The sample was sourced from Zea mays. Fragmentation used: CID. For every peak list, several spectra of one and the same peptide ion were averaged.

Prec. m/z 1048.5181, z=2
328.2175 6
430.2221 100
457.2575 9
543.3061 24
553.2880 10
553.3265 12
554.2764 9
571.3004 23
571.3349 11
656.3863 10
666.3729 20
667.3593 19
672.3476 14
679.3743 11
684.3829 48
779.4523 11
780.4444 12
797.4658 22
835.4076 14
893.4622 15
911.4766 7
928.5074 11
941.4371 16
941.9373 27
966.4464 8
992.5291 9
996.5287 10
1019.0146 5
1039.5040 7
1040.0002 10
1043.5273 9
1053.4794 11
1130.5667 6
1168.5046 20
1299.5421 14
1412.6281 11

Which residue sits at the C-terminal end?
Lysine, written K.

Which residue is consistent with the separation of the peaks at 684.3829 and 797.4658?
The distance between the peaks is 113.0829, which fits the residue mass of leucine or isoleucine (L/I), 113.0841.

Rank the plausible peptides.
TILENILMDSMYEIPDAK (confidence 0.99)

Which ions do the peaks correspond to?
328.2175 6 b3
430.2221 100 y4
457.2575 9 b4
543.3061 24 y5
553.2880 10 b5-H2O
553.3265 12 ?
554.2764 9 b5-NH3
571.3004 23 b5
571.3349 11 ?
656.3863 10 a6
666.3729 20 b6-H2O
667.3593 19 b6-NH3
672.3476 14 y6
679.3743 11 ?
684.3829 48 b6
779.4523 11 b7-H2O
780.4444 12 b7-NH3
797.4658 22 b7
835.4076 14 y7
893.4622 15 ?
911.4766 7 b8-NH3
928.5074 11 b8
941.4371 16 y16^2+
941.9373 27 y16^2+ isotope
966.4464 8 y8
992.5291 9 ?
996.5287 10 ?
1019.0146 5 ?
1039.5040 7 p-H2O^2+
1040.0002 10 p-NH3^2+
1043.5273 9 b9
1053.4794 11 y9
1130.5667 6 b10
1168.5046 20 y10
1299.5421 14 y11
1412.6281 11 y12

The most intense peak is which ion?
m/z 430.2221 is due to y4, that is, the last 4 residues (PDAK), charge 1+.

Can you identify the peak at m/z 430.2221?
m/z 430.2221, ion y4, the last 4 residues (PDAK), charge 1+.

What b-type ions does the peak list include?
b3, b4, b5, b6, b7, b8, b9 and b10.

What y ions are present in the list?
y4, y5, y6, y7, y8, y9, y10, y11, y12 and y16.